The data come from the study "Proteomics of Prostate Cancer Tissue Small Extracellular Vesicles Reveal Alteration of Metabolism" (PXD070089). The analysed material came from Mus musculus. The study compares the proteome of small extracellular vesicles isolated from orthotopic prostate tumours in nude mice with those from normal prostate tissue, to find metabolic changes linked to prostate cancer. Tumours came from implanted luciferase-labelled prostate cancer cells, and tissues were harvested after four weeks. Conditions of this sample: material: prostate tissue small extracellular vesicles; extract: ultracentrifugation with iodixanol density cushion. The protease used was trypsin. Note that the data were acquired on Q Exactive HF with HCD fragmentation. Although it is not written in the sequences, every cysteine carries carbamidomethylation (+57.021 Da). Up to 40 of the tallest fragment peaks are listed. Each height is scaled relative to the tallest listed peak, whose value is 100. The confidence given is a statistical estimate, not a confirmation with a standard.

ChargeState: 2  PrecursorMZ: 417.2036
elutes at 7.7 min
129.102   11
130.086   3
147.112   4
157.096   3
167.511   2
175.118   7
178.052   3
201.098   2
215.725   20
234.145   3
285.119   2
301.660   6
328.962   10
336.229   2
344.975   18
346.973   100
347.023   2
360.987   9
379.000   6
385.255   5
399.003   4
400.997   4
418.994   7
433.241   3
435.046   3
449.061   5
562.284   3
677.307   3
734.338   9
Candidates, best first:
#1 VGDEAQSK (prob. 0.95)
PTMs: none
Precursor error: -0.0 ppm
Observed mass: 832.393 Da
Cleavage: one end was not made by the enzyme
Stretches of unproven order: A5-Q6
Peak identities:
mz,ion
129.102,a2
734.338,y7
147.112,y1
234.145,y2
130.086,y1-NH3
677.307,y6
562.284,y5
157.096,b2
433.241,y4